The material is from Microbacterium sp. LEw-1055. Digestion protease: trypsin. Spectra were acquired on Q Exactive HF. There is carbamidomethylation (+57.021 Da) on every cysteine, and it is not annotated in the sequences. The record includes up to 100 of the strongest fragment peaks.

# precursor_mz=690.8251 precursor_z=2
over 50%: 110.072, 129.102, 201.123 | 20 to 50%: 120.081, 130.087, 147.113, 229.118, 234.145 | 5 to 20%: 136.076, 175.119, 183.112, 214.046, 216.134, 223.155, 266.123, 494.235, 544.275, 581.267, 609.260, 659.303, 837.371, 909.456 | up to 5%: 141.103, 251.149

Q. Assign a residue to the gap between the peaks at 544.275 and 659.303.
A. The two peaks differ by 115.028; this matches aspartate (D), residue mass 115.027.

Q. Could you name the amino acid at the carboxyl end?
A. The residue is lysine (K).

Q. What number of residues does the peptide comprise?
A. Its length is 12 residues.

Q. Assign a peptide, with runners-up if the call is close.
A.
1. DLDGAHIDYFSK: almost certain, 99%

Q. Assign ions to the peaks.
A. 110.072 imm(H), 120.081 imm(F), 129.102 y(1)-H2O, 130.087 y(1)-NH3, 136.076 imm(Y), 147.113 y(1), 201.123 a(2), 216.134 y(2)-H2O, 223.155 internal HI-CO, 229.118 b(2), 234.145 y(2), 251.149 internal HI, 266.123 internal GAH, 544.275 y(4), 581.267 a(6), 609.260 b(6), 659.303 y(5), 837.371 b(8)

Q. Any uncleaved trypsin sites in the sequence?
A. Missed cleavages: none.

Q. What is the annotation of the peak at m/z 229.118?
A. The m/z 229.118 peak is b(2), meaning the first 2 residues (DL), charge 1+.

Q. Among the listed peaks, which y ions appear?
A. y1, y2, y4 and y5.

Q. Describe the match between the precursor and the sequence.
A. The theoretical value, m/z 690.8251, yields a relative error of -0.1 ppm.